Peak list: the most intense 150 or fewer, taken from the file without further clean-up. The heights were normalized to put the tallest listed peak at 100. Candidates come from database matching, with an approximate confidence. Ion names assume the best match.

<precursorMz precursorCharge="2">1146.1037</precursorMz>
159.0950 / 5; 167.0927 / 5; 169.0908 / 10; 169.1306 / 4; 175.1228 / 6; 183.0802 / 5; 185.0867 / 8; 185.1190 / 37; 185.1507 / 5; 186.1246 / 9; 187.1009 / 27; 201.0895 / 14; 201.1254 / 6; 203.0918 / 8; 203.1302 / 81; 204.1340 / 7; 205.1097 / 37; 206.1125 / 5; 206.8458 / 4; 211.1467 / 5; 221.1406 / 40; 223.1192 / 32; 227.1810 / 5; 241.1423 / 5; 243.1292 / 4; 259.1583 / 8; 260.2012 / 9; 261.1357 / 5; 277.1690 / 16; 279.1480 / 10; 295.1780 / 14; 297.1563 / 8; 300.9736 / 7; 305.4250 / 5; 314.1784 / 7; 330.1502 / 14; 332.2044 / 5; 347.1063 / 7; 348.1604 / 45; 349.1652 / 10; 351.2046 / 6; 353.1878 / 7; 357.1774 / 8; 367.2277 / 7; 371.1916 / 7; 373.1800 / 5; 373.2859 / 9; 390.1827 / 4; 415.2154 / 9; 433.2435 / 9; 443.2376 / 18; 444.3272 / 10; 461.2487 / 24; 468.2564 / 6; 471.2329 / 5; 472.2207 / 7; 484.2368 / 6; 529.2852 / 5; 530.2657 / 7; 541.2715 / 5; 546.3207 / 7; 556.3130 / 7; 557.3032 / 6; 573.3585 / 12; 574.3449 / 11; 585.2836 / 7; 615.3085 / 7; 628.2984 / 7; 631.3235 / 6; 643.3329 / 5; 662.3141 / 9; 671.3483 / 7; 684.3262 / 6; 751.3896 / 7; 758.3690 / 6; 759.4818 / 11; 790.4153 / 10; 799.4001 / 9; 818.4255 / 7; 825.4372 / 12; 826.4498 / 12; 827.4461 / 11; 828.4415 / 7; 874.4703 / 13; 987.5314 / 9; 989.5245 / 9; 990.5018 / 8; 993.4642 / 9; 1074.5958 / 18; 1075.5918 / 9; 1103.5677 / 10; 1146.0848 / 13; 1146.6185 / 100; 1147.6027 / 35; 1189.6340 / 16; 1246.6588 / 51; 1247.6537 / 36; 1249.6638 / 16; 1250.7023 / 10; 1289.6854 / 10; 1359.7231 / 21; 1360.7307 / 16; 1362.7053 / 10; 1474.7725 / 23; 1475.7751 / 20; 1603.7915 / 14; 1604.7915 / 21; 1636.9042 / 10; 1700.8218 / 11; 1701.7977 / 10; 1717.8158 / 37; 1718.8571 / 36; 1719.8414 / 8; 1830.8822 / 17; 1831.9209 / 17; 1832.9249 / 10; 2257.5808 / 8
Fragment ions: y2 = 260.2012, y3 = 373.2859, y4 = 444.3272, y5 = 573.3585, y10 = 1074.5958, y11 = 1189.6340, y12 = 1246.6588, y13 = 1359.7231, y14 = 1474.7725, y15 = 1603.7915, y16 = 1717.8158, b2 = 201.0895, b3 = 348.1604, b4 = 461.2487, y10-NH3^2+ = 529.2852, y12-NH3^2+ = 615.3085, b2-H2O = 183.0802, b3-H2O = 330.1502, b4-H2O = 443.2376, b5-H2O = 556.3130, b6-NH3 = 671.3483, b7-H2O = 799.4001, b16-H2O = 1700.8218, b16-NH3 = 1701.7977, a4 = 433.2435, parent^2+ = 1146.0848, int. LNE = 357.1774, b3 M+1 = 349.1652, y10 M+1 = 1075.5918, y12 M+1 = 1247.6537, y13 M+1 = 1360.7307, y14 M+1 = 1475.7751, y15 M+1 = 1604.7915
Candidate: EAFLLNEDLGDSLDSVEALLK
Confidence in the match: 99%
Modified residues: none
Chemical formula: C101H163N23O37
Share of listed intensity explained: 35%
Backbone bonds with an ion: 14 of 20
From protein: Spectrin alpha chain, non-erythrocytic 1 (SPTAN1, Q13813)
Position in protein: 487-507
Organism: Homo sapiens
Neutral mass: 2290.193 Da

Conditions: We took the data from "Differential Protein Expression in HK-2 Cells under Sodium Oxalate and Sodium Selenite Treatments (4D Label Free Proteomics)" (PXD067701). Sample origin: Homo sapiens. Conditions of this sample: strain: HK-2; material: cells. The digest was prepared with trypsin. The peptide ions were fragmented by HCD; the mass spectrometer was Q Exactive.